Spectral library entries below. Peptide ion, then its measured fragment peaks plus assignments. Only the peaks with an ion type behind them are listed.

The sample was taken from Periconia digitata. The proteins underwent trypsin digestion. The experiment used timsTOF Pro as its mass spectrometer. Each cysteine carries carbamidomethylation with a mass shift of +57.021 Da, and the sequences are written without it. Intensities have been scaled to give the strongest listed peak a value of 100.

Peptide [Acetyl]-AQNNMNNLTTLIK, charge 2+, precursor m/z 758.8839
356.157,6 b3;
373.277,16 y3;
442.203,8 a4;
453.173,15 b4-NH3;
470.192,23 b4;
474.322,22 y4;
575.371,38 y5;
584.204,6 b5-NH3;
601.236,32 b5;
629.825,11 y11-NH3(2+);
638.326,14 y11(2+);
688.454,33 y6;
749.882,9 precursor-H2O(2+);
785.466,7 y7-NH3;
802.503,39 y7;
898.521,6 y8-H2O;
916.539,100 y8;
925.379,22 b8-NH3;
942.392,19 b8;
1025.441,8 b9-H2O;
1047.581,73 y9;
1126.515,17 b10-H2O;
1161.620,33 y10;
1239.551,13 b11-H2O;
1258.635,5 y11-NH3;
1259.638,6 y11-NH3 iso1;
1275.691,44 y11;
1352.645,31 b12-H2O;
1370.650,13 b12;
1385.704,60 y12-H2O;
1403.741,30 y12
Match probability: 99%

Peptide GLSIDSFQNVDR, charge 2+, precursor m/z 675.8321
316.146,2 int SID;
353.211,7 b4-H2O;
503.251,10 y4;
547.266,4 y9(2+);
581.772,3 y10-H2O(2+);
631.311,20 y5;
702.354,3 b7-H2O;
778.380,22 y6;
848.407,5 b8;
865.415,39 y7;
962.419,8 y8-H2O;
980.435,100 y8;
1093.528,14 y9;
1163.521,2 y10-NH3;
1176.545,3 b11;
1180.553,26 y10
Match probability: 99%

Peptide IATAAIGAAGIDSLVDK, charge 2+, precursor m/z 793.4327
428.243,13 b5;
523.317,6 b6-H2O;
541.331,5 b6;
561.326,4 y5;
580.342,8 b7-H2O;
669.390,11 b8;
676.359,7 y6;
692.376,9 y15-H2O(2+);
701.378,17 y15(2+);
722.419,3 b9-H2O;
736.895,6 y16(2+);
789.443,7 y7;
846.443,18 y8;
899.467,7 y9-H2O;
917.497,28 y9;
988.542,14 y10;
1045.551,100 y11;
1158.634,13 y12;
1229.667,13 y13
Match probability: 99%